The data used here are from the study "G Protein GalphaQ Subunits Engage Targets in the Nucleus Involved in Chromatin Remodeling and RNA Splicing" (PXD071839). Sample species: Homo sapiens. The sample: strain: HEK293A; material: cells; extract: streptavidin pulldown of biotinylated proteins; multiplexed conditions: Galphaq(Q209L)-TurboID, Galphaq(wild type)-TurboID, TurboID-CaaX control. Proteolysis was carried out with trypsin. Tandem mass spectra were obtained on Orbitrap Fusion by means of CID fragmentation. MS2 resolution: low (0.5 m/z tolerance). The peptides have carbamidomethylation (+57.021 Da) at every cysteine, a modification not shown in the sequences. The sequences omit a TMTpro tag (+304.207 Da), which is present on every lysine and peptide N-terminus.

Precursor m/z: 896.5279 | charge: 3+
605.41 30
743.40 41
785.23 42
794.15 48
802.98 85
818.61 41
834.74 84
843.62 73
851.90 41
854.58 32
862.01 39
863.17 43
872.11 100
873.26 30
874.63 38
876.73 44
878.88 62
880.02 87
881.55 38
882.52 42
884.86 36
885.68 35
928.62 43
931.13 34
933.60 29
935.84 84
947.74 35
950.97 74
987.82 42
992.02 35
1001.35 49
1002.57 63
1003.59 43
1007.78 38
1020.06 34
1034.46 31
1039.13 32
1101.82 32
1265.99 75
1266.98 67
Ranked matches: {"LTKEELYTVLAMIAVTQR": "90%"}
Mods: only the fixed ones
Elemental formula: C109[13C]14H209N25[15N]4O34S
Mass error: +1.1 ppm
Explained intensity: 25%
Bond coverage: 5 of 17
Order not shown by the fragments: L1-E5, L6-T8, L10-A11, I13-R18
Matched peaks:
605.41 → b5++
794.15 → b8++
818.61 → y7
843.62 → b9++
933.60 → b3-H2O
935.84 → b11++
1001.35 → b12++
1002.57 → y9
1003.59 → y9 iso1
1101.82 → y10